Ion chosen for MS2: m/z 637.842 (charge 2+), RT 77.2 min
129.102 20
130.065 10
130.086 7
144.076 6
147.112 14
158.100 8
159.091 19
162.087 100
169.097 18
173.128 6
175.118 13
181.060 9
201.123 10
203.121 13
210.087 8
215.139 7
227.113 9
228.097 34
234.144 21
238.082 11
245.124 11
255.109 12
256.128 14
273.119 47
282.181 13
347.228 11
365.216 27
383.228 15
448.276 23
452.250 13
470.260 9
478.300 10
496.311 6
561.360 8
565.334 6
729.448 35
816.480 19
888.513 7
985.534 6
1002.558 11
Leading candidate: [Carbamidomethyl]-SQWSPALTISK
Estimated probability: 0.70
Precursor neutral mass: 1273.669 Da
Peak annotations:
ion	m/z
y1-H2O+	129.102
y1-NH3+	130.086
y1+	147.112
immonium W	159.091
y2+	234.144
a2+	245.124
b2-H2O+	255.109
internal SPA	256.128
b2+	273.119
internal PAL	282.181
y3+	347.228
internal PALT	383.228
y4+	448.276
internal PALTI	496.311
y5+	561.360
y7+	729.448
y8+	816.480
y9-NH3+	985.534
y9+	1002.558

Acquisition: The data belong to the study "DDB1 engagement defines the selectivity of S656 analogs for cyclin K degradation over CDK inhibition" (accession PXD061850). Species sampled: Homo sapiens. The sample: strain: OCI-AML5; material: cells. The sample was digested using trypsin. MS2 spectra: HCD, acquired on Q Exactive HF.